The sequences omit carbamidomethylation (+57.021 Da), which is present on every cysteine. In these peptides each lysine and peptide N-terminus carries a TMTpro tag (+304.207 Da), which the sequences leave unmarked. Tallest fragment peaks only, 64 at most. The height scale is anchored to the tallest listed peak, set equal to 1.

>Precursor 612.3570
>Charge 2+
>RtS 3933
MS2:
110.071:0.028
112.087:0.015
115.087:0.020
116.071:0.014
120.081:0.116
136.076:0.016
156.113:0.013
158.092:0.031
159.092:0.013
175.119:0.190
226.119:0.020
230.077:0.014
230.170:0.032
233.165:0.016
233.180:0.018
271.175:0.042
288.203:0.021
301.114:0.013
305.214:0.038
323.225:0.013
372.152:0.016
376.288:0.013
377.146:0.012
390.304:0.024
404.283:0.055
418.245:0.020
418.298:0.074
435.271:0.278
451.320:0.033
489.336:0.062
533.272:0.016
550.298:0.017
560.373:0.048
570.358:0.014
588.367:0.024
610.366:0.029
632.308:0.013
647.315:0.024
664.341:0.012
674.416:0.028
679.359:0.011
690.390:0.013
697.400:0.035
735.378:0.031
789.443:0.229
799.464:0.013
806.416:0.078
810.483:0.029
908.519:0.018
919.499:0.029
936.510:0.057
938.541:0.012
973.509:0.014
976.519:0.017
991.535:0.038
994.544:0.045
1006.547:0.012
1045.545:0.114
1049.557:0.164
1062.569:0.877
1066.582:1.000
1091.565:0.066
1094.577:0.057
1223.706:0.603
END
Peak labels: 112.087 [R-NH3 immonium]; 120.081 [F immonium]; 158.092 [y1-NH3]; 175.119 [y1]; 271.175 [y2-NH3]; 288.203 [y2]; 301.114 [internal-AND]; 305.214 [cleaved tag]; 372.152 [internal-AAND]; 377.146 [internal-NDF]; 390.304 [a1]; 418.245 [y3-NH3]; 418.298 [b1]; 435.271 [y3]; 489.336 [b2]; 533.272 [y4-NH3]; 550.298 [y4]; 560.373 [b3]; 647.315 [y5-NH3]; 664.341 [y5]; 674.416 [b4]; 735.378 [y6]; 789.443 [b5]; 806.416 [y7]; 908.519 [a6]; 936.510 [b6]; 1223.706 [prec]
Peptide: LAANDFLR, probability 99%
Chemical formula: C49[13C]7H91N13[15N]2O15 | Theoretical neutral mass: 1222.6995 Da | Error: -0.0 ppm | Matched intensity: 42% | Backbone bonds with an ion: 7 of 7 | Neutral mass: 1222.699 Da | Residues whose order the peaks leave open: none

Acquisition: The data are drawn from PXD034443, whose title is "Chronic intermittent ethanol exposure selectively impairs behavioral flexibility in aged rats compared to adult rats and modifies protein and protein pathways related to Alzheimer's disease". The biological source of the sample is Rattus norvegicus. The sample: material: hippocampus; time: aged (70 weeks old at start); tmt mix: ethanol gavage and water gavage rats; fraction: 7. Proteolytic enzyme: trypsin. Data acquired on Q Exactive HF.